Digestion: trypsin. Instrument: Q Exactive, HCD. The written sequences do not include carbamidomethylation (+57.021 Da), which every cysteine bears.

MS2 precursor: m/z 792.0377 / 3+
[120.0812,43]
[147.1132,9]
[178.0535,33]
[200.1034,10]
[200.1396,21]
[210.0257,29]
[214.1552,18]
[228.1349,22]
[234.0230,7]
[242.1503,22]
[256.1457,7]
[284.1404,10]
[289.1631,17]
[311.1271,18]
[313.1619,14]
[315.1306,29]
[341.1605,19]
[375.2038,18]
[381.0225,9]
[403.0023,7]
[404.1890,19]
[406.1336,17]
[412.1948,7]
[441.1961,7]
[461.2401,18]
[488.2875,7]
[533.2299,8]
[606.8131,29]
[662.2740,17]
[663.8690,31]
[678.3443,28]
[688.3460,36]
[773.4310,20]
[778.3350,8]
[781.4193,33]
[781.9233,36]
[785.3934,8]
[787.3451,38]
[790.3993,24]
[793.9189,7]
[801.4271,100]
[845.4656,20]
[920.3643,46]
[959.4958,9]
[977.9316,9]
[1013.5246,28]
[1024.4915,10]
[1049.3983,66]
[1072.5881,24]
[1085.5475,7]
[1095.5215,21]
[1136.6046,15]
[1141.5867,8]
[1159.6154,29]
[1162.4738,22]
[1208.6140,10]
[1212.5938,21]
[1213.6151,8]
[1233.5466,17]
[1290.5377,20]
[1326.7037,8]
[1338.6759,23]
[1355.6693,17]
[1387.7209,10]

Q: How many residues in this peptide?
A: Residues: 21.

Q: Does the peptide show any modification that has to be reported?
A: No, nothing to report.

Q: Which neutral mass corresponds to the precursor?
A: 2373.091 Da = 3 × (m/z − 1.00728).

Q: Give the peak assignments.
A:
289.1631,y3
404.1890,y4
533.2299,y5
662.2740,y6
920.3643,y8
1049.3983,y9
1162.4738,y10
1233.5466,y11
1290.5377,y12
787.3451,y14 2+
688.3460,b6
801.4271,b7
1141.5867,b10
1212.5938,b11
606.8131,b11 2+
778.3350,y14-H2O 2+
773.4310,a7
242.1503,int GAL
341.1605,int PWG

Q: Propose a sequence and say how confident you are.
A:
1. YRDPGVLPWGALEEEEEDGGR, probability 0.99
Likely also present: NIFLASFVHEYSR (2+), giving b2 228.1349, b3 375.2038, b4 488.2875, y8 1024.4915, y9 1095.5215, y10 1208.6140, y11 1355.6693